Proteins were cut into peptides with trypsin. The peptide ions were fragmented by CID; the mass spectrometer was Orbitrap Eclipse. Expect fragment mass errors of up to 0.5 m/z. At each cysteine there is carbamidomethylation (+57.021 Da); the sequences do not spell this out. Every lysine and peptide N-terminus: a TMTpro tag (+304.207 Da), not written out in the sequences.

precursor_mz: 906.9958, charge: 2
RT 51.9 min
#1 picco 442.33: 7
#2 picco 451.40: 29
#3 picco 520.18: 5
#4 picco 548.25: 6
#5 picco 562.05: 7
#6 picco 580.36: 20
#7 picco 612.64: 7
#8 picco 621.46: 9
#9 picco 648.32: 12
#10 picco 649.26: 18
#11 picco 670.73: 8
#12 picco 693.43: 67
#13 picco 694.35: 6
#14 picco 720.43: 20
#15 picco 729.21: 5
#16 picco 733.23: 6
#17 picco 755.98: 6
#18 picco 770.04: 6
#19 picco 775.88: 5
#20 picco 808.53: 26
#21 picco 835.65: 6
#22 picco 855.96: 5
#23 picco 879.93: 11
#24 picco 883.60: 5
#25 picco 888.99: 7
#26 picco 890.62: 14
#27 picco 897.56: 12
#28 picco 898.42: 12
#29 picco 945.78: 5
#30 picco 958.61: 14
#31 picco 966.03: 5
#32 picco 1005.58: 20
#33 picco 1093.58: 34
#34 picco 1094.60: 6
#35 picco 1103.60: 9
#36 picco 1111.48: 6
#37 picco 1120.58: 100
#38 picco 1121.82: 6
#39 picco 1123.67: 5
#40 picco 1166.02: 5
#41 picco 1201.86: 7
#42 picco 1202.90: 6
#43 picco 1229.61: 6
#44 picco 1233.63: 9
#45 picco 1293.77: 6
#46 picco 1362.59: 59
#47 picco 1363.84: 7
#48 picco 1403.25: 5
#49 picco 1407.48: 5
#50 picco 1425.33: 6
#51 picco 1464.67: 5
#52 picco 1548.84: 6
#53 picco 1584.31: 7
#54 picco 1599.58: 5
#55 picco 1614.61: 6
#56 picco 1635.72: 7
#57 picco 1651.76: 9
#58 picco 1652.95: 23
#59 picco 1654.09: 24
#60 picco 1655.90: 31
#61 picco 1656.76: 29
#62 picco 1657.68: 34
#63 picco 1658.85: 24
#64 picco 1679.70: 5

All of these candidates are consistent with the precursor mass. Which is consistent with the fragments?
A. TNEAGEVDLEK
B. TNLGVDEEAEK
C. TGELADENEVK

Answer: A (TNEAGEVDLEK). Count of matched b and y ions: 14 for A, 9 for B and 3 for C.

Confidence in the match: 99%
Explained peaks: y1 at 451.40, b2 at 520.18, y2 at 580.36, a3 at 621.46, b3 at 649.26, y3 at 693.43, y3 M+1 at 694.35, b4 at 720.43, y4 at 808.53, b7 at 1005.58, y7 at 1093.58, y7 M+1 at 1094.60, b8-NH3 at 1103.60, b8 at 1120.58, b9 at 1233.63, y9 at 1293.77, b10 at 1362.59